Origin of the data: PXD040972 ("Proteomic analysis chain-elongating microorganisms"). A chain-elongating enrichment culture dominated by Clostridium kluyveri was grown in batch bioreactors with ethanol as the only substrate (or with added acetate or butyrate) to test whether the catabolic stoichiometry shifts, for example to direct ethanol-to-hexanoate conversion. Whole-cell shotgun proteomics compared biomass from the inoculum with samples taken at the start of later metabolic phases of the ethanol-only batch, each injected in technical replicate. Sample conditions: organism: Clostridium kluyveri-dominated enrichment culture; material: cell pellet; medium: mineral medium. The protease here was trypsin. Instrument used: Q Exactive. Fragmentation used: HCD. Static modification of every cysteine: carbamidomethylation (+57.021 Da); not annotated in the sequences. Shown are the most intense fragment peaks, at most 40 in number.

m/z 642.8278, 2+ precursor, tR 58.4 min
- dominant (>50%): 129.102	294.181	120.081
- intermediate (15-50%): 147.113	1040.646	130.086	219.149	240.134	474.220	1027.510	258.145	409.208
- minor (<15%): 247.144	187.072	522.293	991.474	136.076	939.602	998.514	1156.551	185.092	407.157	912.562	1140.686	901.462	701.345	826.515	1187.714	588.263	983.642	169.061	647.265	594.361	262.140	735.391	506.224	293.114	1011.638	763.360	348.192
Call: KEYENVLDFK
P(correct): 99%
Modifications: none; Calculated monoisotopic mass: 1283.6398 Da; Matched intensity: 64%; Stretches of unproven order: Y3-V6
Ion assignments: y1-H2O 129.102; y2 294.181; immonium F 120.081; y1 147.113; y1-NH3 130.086; b2-H2O 240.134; y8 1027.510; b2 258.145; y3 409.208; y4 522.293; b8 991.474; immonium Y 136.076; y9 1156.551; int(YEN) 407.157; b5-NH3 647.265; int(YENV) 506.224; int(EY) 293.114; b6 763.360